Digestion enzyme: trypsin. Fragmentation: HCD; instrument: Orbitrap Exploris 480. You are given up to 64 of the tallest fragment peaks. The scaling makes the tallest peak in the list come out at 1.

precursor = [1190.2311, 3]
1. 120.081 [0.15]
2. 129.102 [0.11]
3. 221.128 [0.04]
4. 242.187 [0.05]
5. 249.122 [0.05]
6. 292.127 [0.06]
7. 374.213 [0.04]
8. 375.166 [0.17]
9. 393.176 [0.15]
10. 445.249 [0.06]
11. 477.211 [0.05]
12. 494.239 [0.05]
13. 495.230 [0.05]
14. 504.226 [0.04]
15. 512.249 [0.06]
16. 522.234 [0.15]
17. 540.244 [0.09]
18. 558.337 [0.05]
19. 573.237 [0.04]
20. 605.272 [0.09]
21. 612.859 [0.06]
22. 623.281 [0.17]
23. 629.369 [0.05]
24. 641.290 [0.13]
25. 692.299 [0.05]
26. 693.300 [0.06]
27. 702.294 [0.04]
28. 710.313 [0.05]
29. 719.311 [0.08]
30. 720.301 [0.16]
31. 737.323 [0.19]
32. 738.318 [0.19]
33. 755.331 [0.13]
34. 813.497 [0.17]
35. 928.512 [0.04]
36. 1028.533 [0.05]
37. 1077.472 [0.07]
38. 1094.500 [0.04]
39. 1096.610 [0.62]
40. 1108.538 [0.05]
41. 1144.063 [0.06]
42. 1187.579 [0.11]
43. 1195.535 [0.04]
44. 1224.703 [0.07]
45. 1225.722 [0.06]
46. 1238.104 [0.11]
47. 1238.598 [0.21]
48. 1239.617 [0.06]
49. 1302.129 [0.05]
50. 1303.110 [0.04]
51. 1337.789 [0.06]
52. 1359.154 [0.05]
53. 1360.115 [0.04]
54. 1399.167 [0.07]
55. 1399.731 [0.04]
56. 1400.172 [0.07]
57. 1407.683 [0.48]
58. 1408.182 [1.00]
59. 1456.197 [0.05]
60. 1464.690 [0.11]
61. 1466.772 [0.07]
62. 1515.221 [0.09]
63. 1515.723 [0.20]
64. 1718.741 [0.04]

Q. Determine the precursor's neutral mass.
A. 3567.671 Da = 3 × (m/z − 1.00728).

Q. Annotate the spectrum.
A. 374.213 y3 +AQR, 445.249 y4 +A, 558.337 y5 +L, 629.369 y6 +A, 813.497 y8 +LA, 928.512 y9 +D, 1096.610 y11 +PA, 1224.703 y12 +K, 612.859 y12^2, 1337.789 y13 +L, 1028.533 y20^2, 1108.538 y21^2 +C[Carbamidomethyl], 1144.063 y22^2 +A, 1187.579 y23^2 +S, 1238.104 y24^2 +T, 1302.129 y25^2 +Q, 1359.154 y26^2 +N, 1407.683 y27^2 +P, 1464.690 y28^2 +N, 1515.221 y29^2 +T, 292.127 b3 +SGF, 393.176 b4 +T, 540.244 b5 +F, 641.290 b6 +T, 755.331 b7 +N, 1094.500 b10 +PNQ, 1195.535 b11 +T, 1399.167 y27-NH3^2, 1456.197 y28-NH3^2, 375.166 b4-H2O, 522.234 b5-H2O, 623.281 b6-H2O, 737.323 b7-H2O, 738.318 b7-NH3, 1077.472 b10-NH3, 512.249 a5, 221.128 FT-CO internal, 242.187 LK internal, 249.122 FT internal, 120.081 immonium F, 1238.598 y24^2 M+1, 1408.182 y27^2 M+1, 1515.723 y29^2 M+1

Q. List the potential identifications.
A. SGFTFTNPNQTSAC[Carbamidomethyl]GC[Carbamidomethyl]GESVELKPADLAALAAQR - 99%

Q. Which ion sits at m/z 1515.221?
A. The ion y29^2 accounts for m/z 1515.221: the last 29 residues (TNPNQTSACGCGESVELKPADLAALAAQR), charge 2+.

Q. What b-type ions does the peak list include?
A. b3, b4, b5, b6, b7, b10 and b11.